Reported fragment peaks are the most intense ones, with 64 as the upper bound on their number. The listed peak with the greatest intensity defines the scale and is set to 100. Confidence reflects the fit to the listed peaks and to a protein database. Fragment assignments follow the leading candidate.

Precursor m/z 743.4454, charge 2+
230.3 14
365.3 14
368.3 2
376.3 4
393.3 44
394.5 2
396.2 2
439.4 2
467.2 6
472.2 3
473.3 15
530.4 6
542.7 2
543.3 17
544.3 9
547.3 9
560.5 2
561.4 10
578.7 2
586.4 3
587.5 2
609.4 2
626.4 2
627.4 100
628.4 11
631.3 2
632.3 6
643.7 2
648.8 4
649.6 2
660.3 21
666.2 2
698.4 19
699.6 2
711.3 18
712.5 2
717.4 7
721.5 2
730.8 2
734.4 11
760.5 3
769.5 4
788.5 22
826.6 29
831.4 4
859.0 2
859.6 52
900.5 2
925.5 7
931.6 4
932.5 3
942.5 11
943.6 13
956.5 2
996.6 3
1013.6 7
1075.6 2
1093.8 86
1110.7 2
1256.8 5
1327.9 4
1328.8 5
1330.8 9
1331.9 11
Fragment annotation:
a1: 365.3
y1: 376.3
b1: 393.3
b2-H2O: 472.2
y2: 473.3
y3: 530.4
b3-H2O: 543.3
y10++: 547.3
b3: 561.4
y4: 627.4
y4 isotope: 628.4
a4: 632.3
b4: 660.3
y5: 698.4
b5: 717.4
p-H2O++: 734.4
a6: 760.5
y6: 769.5
b6: 788.5
y7: 826.6
a7: 831.4
b7: 859.6
y8: 925.5
b9: 1013.6
y10: 1093.8
b10: 1110.7
Proposed peptide: [TMT6plex]-YPAVGAAPGPK[TMT6plex] [almost certain, 99%]
Modifications: a TMT 6/10/11-plex tag on the N-terminus and a TMT 6/10/11-plex tag on K11 | Calculated mass: 1484.8757 Da | Precursor mass error: +0.4 ppm | Explained intensity: 76% | Backbone bonds with an ion: 9 of 10 | Source protein: U3 small nucleolar RNA-interacting protein 2 (PAPYR_4354, A0ABQ8UQ03) | Organism: Paratrimastix pyriformis | Neutral mass: 1484.876 Da | Residues whose order the peaks leave open: P2-A3

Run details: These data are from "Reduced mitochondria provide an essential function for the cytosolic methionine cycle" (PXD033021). The analysed material came from Paratrimastix pyriformis. Conditions of this sample: material: cells; tmt channels: differential centrifugation subcellular fractions (LOPIT). Proteolytic enzyme: trypsin. The instrument was Orbitrap Fusion, and the fragmentation method was CID. Expect fragment mass errors of up to 0.5 m/z.